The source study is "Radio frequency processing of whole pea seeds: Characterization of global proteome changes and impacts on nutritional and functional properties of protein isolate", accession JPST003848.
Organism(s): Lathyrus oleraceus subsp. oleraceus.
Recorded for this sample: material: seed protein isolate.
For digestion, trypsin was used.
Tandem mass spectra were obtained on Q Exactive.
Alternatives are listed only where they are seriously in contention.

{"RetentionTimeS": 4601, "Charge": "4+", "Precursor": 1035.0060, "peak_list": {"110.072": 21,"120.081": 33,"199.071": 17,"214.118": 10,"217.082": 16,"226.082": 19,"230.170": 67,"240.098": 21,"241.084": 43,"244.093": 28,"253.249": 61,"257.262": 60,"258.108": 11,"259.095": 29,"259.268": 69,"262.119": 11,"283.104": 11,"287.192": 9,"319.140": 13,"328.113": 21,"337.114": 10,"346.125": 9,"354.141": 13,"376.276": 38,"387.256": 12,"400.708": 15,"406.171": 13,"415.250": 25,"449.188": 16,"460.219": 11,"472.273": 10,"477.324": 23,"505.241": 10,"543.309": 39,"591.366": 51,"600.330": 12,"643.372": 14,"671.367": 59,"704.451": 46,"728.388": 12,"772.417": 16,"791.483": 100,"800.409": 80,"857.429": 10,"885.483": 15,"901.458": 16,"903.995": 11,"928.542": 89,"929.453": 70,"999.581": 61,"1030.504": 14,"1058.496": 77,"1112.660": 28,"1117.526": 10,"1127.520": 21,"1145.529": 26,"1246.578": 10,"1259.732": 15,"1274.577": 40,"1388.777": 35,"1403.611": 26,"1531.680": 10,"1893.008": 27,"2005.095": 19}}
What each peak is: 376.276 [y1] | 477.324 [y2] | 591.366 [y3] | 704.451 [y4] | 791.483 [y5] | 928.542 [y6] | 999.581 [y7] | 1112.660 [y8] | 1259.732 [y9] | 1388.777 [y10] | 1893.008 [y15] | 287.192 [b1] | 415.250 [b2] | 543.309 [b3] | 671.367 [b4] | 800.409 [b5] | 929.453 [b6] | 1058.496 [b7] | 1145.529 [b8] | 1274.577 [b9] | 1403.611 [b10] | 1531.680 [b11] | 1127.520 [b8-18] | 387.256 [a2] | 643.372 [a4] | 772.417 [a5] | 901.458 [a6] | 1117.526 [a8] | 1246.578 [a9] | 1030.504 [prec-18^4] | 199.071 [internal ES-18] | 214.118 [internal NV] | 217.082 [internal ES] | 226.082 [internal NE-18] | 240.098 [internal QE-18] | 244.093 [internal NE] | 258.108 [internal QE] | 262.119 [internal FN] | 319.140 [internal GFN] | 328.113 [internal EES-18] | 346.125 [internal EES] | 406.171 [internal SGFN] | 110.072 [H immonium] | 120.081 [F immonium] | 230.170 [cleaved tag]
Interpretation: [+229.1629]-GQQQEEESEEQNEGNSVLSGFNVEFLAHSLNTK[+229.1629]
Probability correct: 0.99
Alternatives: none
Error: -0.7 ppm
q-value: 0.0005
Termini: one end was not made by the enzyme
Stretches of unproven order: N12-L18, S19-V23